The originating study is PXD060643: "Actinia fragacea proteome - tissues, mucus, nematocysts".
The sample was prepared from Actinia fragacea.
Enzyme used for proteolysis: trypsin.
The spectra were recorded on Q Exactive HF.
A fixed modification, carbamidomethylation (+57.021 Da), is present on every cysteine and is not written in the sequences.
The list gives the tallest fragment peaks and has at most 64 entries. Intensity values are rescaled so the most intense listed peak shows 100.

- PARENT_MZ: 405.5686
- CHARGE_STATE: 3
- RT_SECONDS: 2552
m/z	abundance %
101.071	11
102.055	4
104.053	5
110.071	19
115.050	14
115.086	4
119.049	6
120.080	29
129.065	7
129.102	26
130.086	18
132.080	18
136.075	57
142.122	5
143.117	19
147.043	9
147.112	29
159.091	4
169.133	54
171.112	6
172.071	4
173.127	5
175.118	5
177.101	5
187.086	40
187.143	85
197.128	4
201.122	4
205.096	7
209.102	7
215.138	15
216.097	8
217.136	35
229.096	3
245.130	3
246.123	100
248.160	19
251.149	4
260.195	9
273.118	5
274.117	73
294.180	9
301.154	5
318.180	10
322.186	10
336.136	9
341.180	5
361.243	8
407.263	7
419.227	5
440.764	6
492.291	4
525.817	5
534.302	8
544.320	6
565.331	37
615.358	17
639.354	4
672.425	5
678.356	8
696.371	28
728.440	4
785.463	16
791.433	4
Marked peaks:
187.143	a2
120.080	F immonium
147.112	y1
129.102	y1-H2O
110.071	H immonium
130.086	y1-NH3
615.358	y5
785.463	y7
215.138	b2
322.186	internal-IAH
294.180	y2
407.263	y3
544.320	y4
273.118	internal-TNG
728.440	y6
197.128	b2-H2O
Interpretation: TLTNGIAHLFK (0.99)
PTMs: none
Elemental formula: C56H91N15O15
Precursor mass error: +1.7 ppm
Cleavages seen: 8 of 10
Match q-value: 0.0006
From protein: Dihydrolipoyl dehydrogenase (LOC116287806, A0A6P8H1U8)
Residues: 135-145
Residues the ladder does not order: T1-L2, T3-N4